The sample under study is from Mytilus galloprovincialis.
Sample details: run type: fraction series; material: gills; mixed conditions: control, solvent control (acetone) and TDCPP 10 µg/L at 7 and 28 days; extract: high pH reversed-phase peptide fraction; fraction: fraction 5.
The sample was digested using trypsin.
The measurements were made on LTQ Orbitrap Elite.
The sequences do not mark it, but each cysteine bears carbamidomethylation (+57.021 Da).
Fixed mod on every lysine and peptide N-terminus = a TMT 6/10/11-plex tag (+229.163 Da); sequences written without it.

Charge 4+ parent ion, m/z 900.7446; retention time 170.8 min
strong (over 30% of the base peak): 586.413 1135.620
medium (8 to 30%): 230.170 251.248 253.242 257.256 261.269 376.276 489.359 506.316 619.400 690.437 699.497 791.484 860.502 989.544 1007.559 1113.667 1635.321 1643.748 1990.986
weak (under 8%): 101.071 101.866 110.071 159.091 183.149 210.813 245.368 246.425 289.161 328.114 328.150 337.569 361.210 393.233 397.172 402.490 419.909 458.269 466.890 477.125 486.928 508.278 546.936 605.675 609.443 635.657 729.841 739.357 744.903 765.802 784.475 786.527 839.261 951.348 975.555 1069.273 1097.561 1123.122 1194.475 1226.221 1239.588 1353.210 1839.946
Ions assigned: 376.28: y1, 489.36: y2, 586.41: y3, 699.50: y4, 786.53: y5, 1113.67: y8, 393.23: b1, 506.32: b2, 619.40: b3, 690.44: b4, 791.48: b5, 1007.56: b7, 1135.62: b8, 1353.21: y21-NH3²⁺, 860.50: b6-H2O, 989.54: b7-H2O, 328.15: int PTE, 101.07: immonium Q, 110.07: immonium H, 159.09: immonium W, 230.17: cleaved tag
Possible sequences:
* YLIATSEQPIAAYHRDEWIPTESLPIK (very high, 99%)
Modified residues: only the fixed ones; Intensity explained: 56%; Backbone bonds with an ion: 13 of 26; Neutral mass: 3598.949 Da